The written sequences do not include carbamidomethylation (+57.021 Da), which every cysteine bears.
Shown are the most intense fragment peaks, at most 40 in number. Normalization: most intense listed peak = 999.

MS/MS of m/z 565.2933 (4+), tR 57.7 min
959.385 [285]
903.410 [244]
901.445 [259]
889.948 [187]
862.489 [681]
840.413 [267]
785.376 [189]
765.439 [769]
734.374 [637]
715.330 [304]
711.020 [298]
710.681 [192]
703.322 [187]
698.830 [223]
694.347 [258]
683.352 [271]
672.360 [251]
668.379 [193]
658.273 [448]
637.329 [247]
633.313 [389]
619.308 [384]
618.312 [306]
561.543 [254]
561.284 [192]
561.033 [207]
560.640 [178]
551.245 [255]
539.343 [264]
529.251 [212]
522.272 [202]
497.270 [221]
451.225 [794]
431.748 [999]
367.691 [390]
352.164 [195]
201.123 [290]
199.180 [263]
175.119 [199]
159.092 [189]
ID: KFGFVDAQKEDMPPEHVRK
Reliability: very strong
PTMs: none
Elemental formula: C101H156N28O29S
Calculated monoisotopic mass: 2257.1314 Da
Explained intensity: 48%
Precursor neutral mass: 2257.144 Da
Order taken from the database: F2-F4, A7-Q8, E10-D11, H16-K19
Identified fragments:
431.75,y7 2+
765.44,y6
862.49,y7
633.31,b11 2+
619.31,y10 2+
711.02,y18 3+ isotope
683.35,y11 2+
840.41,y14 2+
539.34,y4
698.83,b12 2+
497.27,y8 2+
561.03,p-NH3 4+
522.27,y13 3+
352.16,int FGF
668.38,y5
561.28,p-NH3 4+ isotope
710.68,y18 3+
889.95,y15 2+

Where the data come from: Organism(s): Homo sapiens. Experimental condition: strain: HEK293T; material: cells. Peptides were generated by digestion with trypsin. Dissociation method: HCD.